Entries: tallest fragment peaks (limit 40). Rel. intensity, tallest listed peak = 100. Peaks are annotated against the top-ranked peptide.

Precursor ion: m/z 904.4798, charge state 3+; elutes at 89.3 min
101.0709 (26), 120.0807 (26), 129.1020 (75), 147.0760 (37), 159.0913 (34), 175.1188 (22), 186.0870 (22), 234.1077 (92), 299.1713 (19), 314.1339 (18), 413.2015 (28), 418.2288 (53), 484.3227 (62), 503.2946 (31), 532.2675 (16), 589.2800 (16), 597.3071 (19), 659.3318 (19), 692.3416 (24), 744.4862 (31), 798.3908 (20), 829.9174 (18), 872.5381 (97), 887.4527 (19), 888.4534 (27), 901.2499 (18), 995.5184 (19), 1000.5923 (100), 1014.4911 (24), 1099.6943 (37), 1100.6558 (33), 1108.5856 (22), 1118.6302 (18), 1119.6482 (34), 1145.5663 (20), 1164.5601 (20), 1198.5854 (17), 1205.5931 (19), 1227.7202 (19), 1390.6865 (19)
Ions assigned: 101.0709: imm. Q, 120.0807: imm. F, 175.1188: y1, 299.1713: LAN internal, 484.3227: y4, 659.3318: b7, 692.3416: b14²⁺, 744.4862: y6, 798.3908: b16-NH3²⁺, 872.5381: y8, 1000.5923: y9, 1014.4911: b10, 1198.5854: b12, 1227.7202: y11
Putative IDs:
#1 VKAGDSTPEELANATQVQGAFLPIVR - fairly high, 90%
Mods: none
Formula: C119H195N33O39
Monoisotopic mass: 2710.4290 Da
Matched intensity: 40%
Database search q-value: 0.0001
Observed mass: 2710.418 Da
Stretches of unproven order: V1-T7, P8-E10, L11-A12, N13-A14, Q16-V17, G19-A20, F21-L22, P23-V25

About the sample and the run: Experimental condition: material: tempeh; extract: SDS lysate, S-Trap tryptic peptides. Digest: trypsin. The spectra come from Orbitrap Exploris 480, and fragmentation was by HCD.